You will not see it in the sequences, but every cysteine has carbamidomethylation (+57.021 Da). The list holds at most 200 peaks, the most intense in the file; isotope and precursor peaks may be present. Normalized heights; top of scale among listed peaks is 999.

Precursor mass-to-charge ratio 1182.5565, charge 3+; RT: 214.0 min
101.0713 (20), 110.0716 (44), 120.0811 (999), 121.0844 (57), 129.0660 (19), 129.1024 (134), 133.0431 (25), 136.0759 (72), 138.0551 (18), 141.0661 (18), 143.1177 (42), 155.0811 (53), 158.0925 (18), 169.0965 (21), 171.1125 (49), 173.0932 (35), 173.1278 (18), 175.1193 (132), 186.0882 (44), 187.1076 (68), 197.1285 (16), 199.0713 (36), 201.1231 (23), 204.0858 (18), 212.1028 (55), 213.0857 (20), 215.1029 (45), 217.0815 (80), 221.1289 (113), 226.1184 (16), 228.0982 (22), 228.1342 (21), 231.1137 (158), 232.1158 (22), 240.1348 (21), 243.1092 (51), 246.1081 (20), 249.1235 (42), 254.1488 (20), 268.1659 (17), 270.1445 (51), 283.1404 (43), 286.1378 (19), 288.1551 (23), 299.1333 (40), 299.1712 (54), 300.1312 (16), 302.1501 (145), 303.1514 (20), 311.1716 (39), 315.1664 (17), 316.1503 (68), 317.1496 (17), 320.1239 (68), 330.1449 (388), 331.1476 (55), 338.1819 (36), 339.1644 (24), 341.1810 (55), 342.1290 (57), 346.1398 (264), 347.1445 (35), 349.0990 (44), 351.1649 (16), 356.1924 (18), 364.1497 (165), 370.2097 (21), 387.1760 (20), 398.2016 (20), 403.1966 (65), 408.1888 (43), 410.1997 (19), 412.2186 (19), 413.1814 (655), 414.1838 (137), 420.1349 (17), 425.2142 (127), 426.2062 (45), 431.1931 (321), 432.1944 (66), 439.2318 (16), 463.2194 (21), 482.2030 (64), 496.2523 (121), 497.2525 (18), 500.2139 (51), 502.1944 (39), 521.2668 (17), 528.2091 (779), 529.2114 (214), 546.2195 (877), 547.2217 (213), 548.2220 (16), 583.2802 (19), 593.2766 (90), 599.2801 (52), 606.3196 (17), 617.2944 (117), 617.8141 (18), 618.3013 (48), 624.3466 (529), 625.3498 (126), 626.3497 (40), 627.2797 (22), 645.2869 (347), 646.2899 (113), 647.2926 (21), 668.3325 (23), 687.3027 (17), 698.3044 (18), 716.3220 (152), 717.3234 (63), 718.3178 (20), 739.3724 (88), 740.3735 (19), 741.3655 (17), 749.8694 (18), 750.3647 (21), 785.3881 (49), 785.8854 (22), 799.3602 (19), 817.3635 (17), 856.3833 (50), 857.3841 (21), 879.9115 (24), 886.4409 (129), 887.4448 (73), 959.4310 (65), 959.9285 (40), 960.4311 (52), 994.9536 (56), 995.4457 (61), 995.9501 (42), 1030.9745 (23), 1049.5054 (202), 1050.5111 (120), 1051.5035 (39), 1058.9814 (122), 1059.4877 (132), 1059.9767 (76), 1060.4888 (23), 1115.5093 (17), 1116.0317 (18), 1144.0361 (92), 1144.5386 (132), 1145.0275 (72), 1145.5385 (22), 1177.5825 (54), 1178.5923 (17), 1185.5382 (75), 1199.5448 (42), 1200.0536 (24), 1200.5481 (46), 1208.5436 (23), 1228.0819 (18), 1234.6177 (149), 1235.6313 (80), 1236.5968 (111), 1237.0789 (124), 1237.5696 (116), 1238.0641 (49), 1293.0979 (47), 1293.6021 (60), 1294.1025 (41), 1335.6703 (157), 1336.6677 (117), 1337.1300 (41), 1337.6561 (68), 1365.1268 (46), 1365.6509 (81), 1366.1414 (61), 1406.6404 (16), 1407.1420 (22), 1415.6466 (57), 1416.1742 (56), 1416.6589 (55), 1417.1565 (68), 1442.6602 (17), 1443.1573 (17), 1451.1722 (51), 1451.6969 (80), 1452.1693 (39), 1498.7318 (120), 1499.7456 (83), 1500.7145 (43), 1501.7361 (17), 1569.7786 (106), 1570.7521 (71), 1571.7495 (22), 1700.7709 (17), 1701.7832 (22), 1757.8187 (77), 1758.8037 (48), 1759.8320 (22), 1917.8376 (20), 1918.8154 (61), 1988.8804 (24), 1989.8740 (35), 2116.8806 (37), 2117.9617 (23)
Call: (pyro)-QAFTDVATGSLGQGLGAACGMAYTGKYFDKASYR
Assignment confidence: 99%
Mods: cyclisation to pyroglutamate on the N-terminus
Molecular formula: C156H233N41O50S2
Monoisotopic mass: 3544.6391 Da
Mass error: +2.4 ppm
Share of listed intensity explained: 79%
Protein match: Transketolase (TKT, P29401)
Protein positions: 115-148
Residues whose order the peaks leave open: A2-F3, G9-S10, L11-Q13, G16-A17, G20-M21
Peak labels: Imm-Q = 101.0713 | Imm-F = 120.0811 | Imm-F iso1 = 121.0844 | int(GA) = 129.0660 | Imm-C(cam) = 133.0431 | Imm-Y = 136.0759 | int(VA-CO) = 143.1177 | a2 = 155.0811 | y1-NH3 = 158.0925 | int(VA) = 171.1125 | int(AT) = 173.0932 | int(SL-CO) = 173.1278 | y1 = 175.1193 | int(GQ) = 186.0882 | int(DV-CO) = 187.1076 | int(TD-H2O) = 199.0713 | int(SL) = 201.1231 | int(DV) = 215.1029 | int(TD) = 217.0815 | int(FT-CO) = 221.1289 | int(TGS-H2O) = 228.0982 | int(GLG) = 228.1342 | int(FT-H2O) = 231.1137 | int(FT-H2O) iso1 = 232.1158 | int(GQG) = 243.1092 | int(TGS) = 246.1081 | int(FT) = 249.1235 | int(DVA) = 286.1378 | int(LGQ) = 299.1712 | a3 = 302.1501 | a3 iso1 = 303.1514 | int(DKA) = 315.1664 | int(TDV) = 316.1503 | b3 = 330.1449 | b3 iso1 = 331.1476 | y2 = 338.1819 | int(FTD-H2O) = 346.1398 | int(FTD-H2O) iso1 = 347.1445 | int(CGM) = 349.0990 | int(LGQG) = 356.1924 | int(FTD) = 364.1497 | a4 = 403.1966 | y3-NH3 = 408.1888 | b4-H2O = 413.1814 | b4-H2O iso1 = 414.1838 | int(ACGM) = 420.1349 | y3 = 425.2142 | b4 = 431.1931 | b4 iso1 = 432.1944 | int(KYF) = 439.2318 | int(FTDV) = 463.2194 | y4 = 496.2523 | y4 iso1 = 497.2525 | b5-H2O = 528.2091 | b5-H2O iso1 = 529.2114 | b5 = 546.2195 | b5 iso1 = 547.2217 | b5 iso2 = 548.2220 | a6 = 617.2944 | y10(2+) = 617.8141 | a6 iso1 = 618.3013 | y5 = 624.3466 | y5 iso1 = 625.3498 | y5 iso2 = 626.3497 | b6-H2O = 627.2797 | b6 = 645.2869 | b6 iso1 = 646.2899 | b6 iso2 = 647.2926 | y11(2+) = 668.3325 | b7-H2O = 698.3044 | b7 = 716.3220 | b7 iso1 = 717.3234 | y6 = 739.3724 | y6 iso1 = 740.3735 | y12-NH3(2+) = 741.3655 | y12(2+) = 749.8694 | y12(2+) iso1 = 750.3647 | y13(2+) = 785.3881 | y13(2+) iso1 = 785.8854 | b8-H2O = 799.3602 | b8 = 817.3635 | b9-H2O = 856.3833 | b9-H2O iso1 = 857.3841 | y7 = 886.4409 | y7 iso1 = 887.4448 | y16(2+) = 959.4310 | y16(2+) iso1 = 959.9285 | y16(2+) iso2 = 960.4311 | y17(2+) = 994.9536 | y8 = 1049.5054 | y8 iso1 = 1050.5111 | y19(2+) = 1058.9814 | y19(2+) iso1 = 1059.4877 | y20(2+) = 1115.5093 | y21(2+) = 1144.0361 | y21(2+) iso1 = 1144.5386 | y33(3+) = 1145.5385 | y9 = 1177.5825 | y9 iso1 = 1178.5923 | y22-NH3(2+) = 1199.5448 | y22-NH3(2+) iso1 = 1200.0536 | y22-NH3(2+) iso2 = 1200.5481 | y10 = 1234.6177 | y10 iso1 = 1235.6313 | y24(2+) = 1293.0979 | y24(2+) iso1 = 1293.6021 | y24(2+) iso2 = 1294.1025 | y11 = 1335.6703 | y11 iso1 = 1336.6677 | y26(2+) = 1365.1268 | y27(2+) = 1415.6466 | y28-NH3(2+) = 1442.6602 | y28-NH3(2+) iso1 = 1443.1573 | y28(2+) = 1451.1722 | y12 = 1498.7318 | y12 iso1 = 1499.7456 | y29(2+) = 1500.7145 | y13 = 1569.7786 | y15 = 1757.8187 | y16 = 1917.8376 | y17 = 1988.8804 | y17 iso1 = 1989.8740

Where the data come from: The biological source of the sample is Homo sapiens. Experimental condition: material: peripheral blood mononuclear cells; treatment: inflammatory stimulation; extract: cytoplasmic protein fraction; method: Q Exactive, shotgun LC-MS/MS. Protein digestion was performed with trypsin. Fragmentation type: HCD.